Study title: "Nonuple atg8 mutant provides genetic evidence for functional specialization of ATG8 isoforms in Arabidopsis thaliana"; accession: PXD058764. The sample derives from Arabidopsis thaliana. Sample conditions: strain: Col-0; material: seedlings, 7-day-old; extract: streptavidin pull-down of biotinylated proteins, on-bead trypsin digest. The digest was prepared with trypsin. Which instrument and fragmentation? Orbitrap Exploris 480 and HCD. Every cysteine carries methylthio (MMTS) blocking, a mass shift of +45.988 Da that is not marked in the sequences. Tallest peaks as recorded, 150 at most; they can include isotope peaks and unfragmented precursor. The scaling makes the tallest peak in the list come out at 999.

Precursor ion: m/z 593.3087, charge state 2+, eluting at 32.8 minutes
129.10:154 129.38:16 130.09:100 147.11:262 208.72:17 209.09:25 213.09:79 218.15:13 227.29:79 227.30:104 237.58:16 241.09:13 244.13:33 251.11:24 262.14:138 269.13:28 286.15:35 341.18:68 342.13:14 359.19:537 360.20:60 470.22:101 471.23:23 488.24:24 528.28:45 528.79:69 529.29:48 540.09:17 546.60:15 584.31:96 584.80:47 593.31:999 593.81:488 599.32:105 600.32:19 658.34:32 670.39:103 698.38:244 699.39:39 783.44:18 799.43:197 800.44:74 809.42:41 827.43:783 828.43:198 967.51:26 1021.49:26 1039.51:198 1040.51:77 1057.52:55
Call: ERIEAVEPDK [0.99]
PTMs: none
Elemental formula: C50H84N14O19
Precursor mass error: -0.7 ppm
Share of listed intensity explained: 93%
Ion assignments:
m/z 129.10: y1-H2O
m/z 130.09: y1-NH3
m/z 147.11: y1
m/z 213.09: int(PD)
m/z 244.13: y2-H2O
m/z 262.14: y2
m/z 269.13: b2-NH3
m/z 286.15: b2
m/z 341.18: y3-H2O
m/z 342.13: int(EPD)
m/z 359.19: y3
m/z 360.20: y3 M+1
m/z 470.22: y4-H2O
m/z 471.23: y4-H2O M+1
m/z 488.24: y4
m/z 528.28: b4
m/z 528.79: y9++
m/z 529.29: y9++ M+1
m/z 584.31: prec-H2O++
m/z 584.80: prec-H2O++ M+1
m/z 593.31: prec++
m/z 593.81: prec++ M+1
m/z 599.32: b5
m/z 600.32: b5 M+1
m/z 658.34: y6
m/z 670.39: a6
m/z 698.38: b6
m/z 699.39: b6 M+1
m/z 799.43: a7
m/z 800.44: a7 M+1
m/z 809.42: b7-H2O
m/z 827.43: b7
m/z 828.43: b7 M+1
m/z 1021.49: b9-H2O
m/z 1039.51: b9
m/z 1040.51: b9 M+1